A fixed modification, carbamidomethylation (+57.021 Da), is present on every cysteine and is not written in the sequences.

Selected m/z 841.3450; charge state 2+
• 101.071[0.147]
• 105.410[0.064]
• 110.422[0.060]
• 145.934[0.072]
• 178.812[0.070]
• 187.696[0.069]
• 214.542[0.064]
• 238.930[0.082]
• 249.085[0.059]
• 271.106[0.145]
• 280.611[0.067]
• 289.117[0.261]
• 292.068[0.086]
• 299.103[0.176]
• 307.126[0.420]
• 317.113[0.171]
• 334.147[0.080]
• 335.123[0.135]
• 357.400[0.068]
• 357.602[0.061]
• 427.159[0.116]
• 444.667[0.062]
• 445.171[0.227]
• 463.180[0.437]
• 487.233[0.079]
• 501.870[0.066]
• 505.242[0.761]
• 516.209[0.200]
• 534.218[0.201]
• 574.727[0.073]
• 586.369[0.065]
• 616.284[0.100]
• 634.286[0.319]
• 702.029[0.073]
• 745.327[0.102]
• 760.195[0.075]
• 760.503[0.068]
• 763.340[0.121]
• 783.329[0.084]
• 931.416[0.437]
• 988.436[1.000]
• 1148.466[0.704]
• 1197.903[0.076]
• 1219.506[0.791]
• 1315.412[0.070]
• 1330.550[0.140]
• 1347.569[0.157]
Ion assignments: 505.24: y4, 634.29: y5, 931.42: y8, 988.44: y9, 1148.47: y10, 1219.51: y11, 1347.57: y12, 335.12: b2, 463.18: b3, 534.22: b4, 487.23: y4-H2O, 317.11: b2-H2O, 445.17: b3-H2O, 516.21: b4-H2O, 307.13: a2, 101.07: Q immonium
Peptide: (+42.01)-EYQACGPAEEPTCK (0.99)
Modified residues: acetylation on the N-terminus | Theoretical neutral mass: 1680.6760 Da | Mass error: -0.3 ppm | Share of listed intensity explained: 69% | Protein's organism: Homo sapiens | Residues whose order the peaks leave open: E1-Y2, P7-E9, P11-K14

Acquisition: Source organism: Homo sapiens. The proteins were cleaved with trypsin. The fragmentation method was HCD.